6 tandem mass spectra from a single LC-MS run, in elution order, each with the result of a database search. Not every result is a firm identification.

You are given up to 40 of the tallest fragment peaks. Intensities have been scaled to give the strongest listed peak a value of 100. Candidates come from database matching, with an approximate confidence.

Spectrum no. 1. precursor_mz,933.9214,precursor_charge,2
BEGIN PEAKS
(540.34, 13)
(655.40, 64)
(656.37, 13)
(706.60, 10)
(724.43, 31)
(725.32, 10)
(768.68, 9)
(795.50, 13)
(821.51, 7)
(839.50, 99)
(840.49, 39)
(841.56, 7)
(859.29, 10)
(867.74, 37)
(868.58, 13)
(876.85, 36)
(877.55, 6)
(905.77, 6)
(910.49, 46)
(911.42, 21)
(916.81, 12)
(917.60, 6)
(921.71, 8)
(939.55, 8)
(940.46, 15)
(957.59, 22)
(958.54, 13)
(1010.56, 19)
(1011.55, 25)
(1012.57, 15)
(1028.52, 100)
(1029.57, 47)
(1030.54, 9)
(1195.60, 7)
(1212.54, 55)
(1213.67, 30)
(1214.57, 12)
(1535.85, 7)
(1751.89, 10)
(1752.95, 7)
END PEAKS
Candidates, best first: {"LGGSPTN[Deamidated]GNSAAPSPPESEP": "70%", "LGGSPTNGN[Deamidated]SAAPSPPESEP": "10%"}
Matched peaks (best match):
b12: 1028.52
y8: 839.50
y6: 655.40
b14: 1212.54
b12 M+1: 1029.57
y9: 910.49
y8 M+1: 840.49
y7-H2O: 724.43
b14 M+1: 1213.67
b12-NH3: 1011.55
b11: 957.59
y9 M+1: 911.42
b12-H2O: 1010.56
b12-NH3 M+1: 1012.57
b11-NH3: 940.46
b11 M+1: 958.54
y5-H2O: 540.34
y6 M+1: 656.37
y7-H2O M+1: 725.32
b19: 1751.89
b11-H2O: 939.55
b14-NH3: 1195.60
y8-H2O: 821.51
b17: 1535.85
b19 M+1: 1752.95

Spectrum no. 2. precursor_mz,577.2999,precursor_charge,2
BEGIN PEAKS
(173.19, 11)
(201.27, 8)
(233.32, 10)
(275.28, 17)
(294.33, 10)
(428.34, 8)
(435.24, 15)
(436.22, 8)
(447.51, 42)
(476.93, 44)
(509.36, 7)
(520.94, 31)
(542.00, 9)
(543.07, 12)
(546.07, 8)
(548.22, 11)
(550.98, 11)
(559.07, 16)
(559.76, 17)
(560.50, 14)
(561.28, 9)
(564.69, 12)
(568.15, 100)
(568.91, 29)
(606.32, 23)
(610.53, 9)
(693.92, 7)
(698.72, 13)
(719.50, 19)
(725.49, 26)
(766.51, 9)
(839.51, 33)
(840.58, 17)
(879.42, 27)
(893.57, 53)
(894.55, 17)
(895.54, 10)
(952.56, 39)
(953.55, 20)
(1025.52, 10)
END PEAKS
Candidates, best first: {"SLLNDTTNFK at M+1": "99%"}
Modified residues: none
Chemical formula: C50H81N13O18
Bond coverage: 6 of 9
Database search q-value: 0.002
Source protein: DCN1-like protein 4 (Dcun1d4, Q8CCA0)
Matched peaks:
parent-H2O++: 568.15
y8++: 476.93
y8: 952.56
y7: 839.51
y6: 725.49
y8 M+1: 953.55
y7 M+1: 840.58
a2: 173.19
y2: 294.33
y5: 610.53
b2: 201.27
b4: 428.34
y4: 509.36

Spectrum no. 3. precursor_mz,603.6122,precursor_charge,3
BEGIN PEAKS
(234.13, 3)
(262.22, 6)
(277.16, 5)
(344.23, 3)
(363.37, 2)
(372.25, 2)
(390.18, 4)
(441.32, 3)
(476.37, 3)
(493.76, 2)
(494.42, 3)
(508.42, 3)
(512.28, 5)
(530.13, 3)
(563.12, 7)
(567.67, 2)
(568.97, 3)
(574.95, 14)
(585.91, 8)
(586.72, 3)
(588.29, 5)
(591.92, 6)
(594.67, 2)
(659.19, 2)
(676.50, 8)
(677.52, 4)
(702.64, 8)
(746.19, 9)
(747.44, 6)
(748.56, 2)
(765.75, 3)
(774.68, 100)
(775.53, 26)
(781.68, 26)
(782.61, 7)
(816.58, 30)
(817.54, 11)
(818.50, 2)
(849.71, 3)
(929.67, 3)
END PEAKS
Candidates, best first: {"SC[Propionamide]GSSC[Carbamidomethyl]AVHDLIFWR": "75%"}
Matched peaks:
y13++: 774.68
y14+++: 574.95
y12++: 746.19
y11++: 702.64
b2: 262.22
y3: 508.42
a2: 234.13
y7++: 493.76

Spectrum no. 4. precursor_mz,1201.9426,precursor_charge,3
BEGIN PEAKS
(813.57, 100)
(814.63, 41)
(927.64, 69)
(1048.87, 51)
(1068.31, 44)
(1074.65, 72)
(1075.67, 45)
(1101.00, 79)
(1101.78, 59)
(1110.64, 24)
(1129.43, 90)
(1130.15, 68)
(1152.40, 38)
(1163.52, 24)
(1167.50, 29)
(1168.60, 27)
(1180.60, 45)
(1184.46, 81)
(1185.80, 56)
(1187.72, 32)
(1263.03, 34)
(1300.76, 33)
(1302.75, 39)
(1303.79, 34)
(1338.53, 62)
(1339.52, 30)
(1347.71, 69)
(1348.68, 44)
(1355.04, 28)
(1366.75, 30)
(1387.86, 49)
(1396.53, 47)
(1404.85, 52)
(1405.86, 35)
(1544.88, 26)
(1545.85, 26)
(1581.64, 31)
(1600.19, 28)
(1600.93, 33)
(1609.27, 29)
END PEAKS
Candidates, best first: {"LN[Deamidated]SKPQDLTDAYGPPSNFLEIDIFNPQTVGVGR": "35%", "LNSKPQDLTDAYGPPSNFLEIDIFNPQTVGVGR at M+1": "25%", "LNSKPQ[Deamidated]DLTDAYGPPSNFLEIDIFNPQTVGVGR": "15%", "LNSKPQDLTDAYGPPSN[Deamidated]FLEIDIFNPQTVGVGR": "15%"}
Source protein: Sorting nexin-12 (Snx12, O70493)
Matched peaks (best match):
y8: 813.57
y21++: 1129.43
y20++: 1101.00
y10: 1074.65
y9: 927.64
b12: 1347.71
b13: 1404.85
b25++: 1396.53
y10 M+1: 1075.67
b12 M+1: 1348.68
y8 M+1: 814.63
y12: 1302.75
b13 M+1: 1405.86
y11: 1187.72
b29++: 1609.27
b29-H2O++ or b29-NH3++: 1600.19
y14 M+1: 1545.85
y14: 1544.88

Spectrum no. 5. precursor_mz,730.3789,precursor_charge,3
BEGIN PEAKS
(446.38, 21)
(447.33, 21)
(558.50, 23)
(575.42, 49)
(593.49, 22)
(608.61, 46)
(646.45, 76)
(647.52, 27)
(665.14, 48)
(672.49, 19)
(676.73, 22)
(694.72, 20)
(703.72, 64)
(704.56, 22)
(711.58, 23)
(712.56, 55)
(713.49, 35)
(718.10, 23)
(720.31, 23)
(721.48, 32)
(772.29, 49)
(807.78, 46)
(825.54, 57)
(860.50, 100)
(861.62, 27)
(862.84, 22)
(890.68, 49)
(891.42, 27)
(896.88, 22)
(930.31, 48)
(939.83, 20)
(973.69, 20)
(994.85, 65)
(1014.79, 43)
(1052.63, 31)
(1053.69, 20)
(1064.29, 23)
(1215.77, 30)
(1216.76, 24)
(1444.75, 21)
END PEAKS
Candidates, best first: {"SLEGPLDLINYIDVAQQDGK at M+1": "80%", "SLEGPLDLIN[Deamidated]YIDVAQQDGK": "20%"}
Source protein: Integrin beta-1-binding protein 1 (Itgb1bp1, O35671)
Matched peaks (best match):
y8: 860.50
y6: 646.45
y18++: 994.85
b8: 825.54
b7: 712.56
b14++: 772.29
y5: 575.42
b12++: 665.14
y17++: 930.31
b11++: 608.61
b15++: 807.78
b10: 1052.63
b11: 1215.77
y6 M+1: 647.52
y8 M+1: 861.62
b11 M+1: 1216.76
y4: 447.33
b10 M+1: 1053.69
y9: 973.69

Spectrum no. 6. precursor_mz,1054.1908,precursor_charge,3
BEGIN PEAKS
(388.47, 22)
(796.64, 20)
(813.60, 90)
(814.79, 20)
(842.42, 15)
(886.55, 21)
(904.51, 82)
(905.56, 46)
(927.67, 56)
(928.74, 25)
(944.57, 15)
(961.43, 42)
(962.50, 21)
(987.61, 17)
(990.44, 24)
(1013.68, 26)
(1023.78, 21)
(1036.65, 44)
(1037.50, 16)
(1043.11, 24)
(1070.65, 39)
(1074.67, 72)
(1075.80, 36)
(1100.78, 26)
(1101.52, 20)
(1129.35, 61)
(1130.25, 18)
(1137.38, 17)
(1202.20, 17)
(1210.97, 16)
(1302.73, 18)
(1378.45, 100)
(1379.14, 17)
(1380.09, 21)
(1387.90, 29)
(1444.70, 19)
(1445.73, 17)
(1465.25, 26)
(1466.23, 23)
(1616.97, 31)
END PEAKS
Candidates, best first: {"PQDLTDAYGPPSNFLEIDIFNPQTVGVGR": "90%"}
Modified residues: none
Chemical formula: C142H214N36O46
Bond coverage: 11 of 28
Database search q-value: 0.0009
Source protein: Sorting nexin-12 (Snx12, O70493)
Matched peaks:
b25-H2O++: 1378.45
y8: 813.60
b8: 904.51
y10: 1074.67
y21++: 1129.35
y9: 927.67
b8 M+1: 905.56
b9: 961.43
y10 M+1: 1075.80
b15: 1616.97
y20++: 1100.78
b27++: 1465.25
y9 M+1: 928.74
y4: 388.47
b9 M+1: 962.50
b8-H2O: 886.55
y8-NH3: 796.64
y8 M+1: 814.79
y12: 1302.73
b18++: 987.61
y22++: 1210.97
b9-NH3: 944.57

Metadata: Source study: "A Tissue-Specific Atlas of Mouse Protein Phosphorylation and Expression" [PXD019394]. Species of origin: Mus musculus. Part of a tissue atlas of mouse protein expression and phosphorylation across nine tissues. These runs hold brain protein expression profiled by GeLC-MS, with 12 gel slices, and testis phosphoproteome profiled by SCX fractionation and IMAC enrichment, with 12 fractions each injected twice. Cleaved with trypsin. Peptides were fragmented with CID and the spectra were recorded on LTQ Orbitrap. Fragment masses are of low resolution, good to about 0.5 m/z.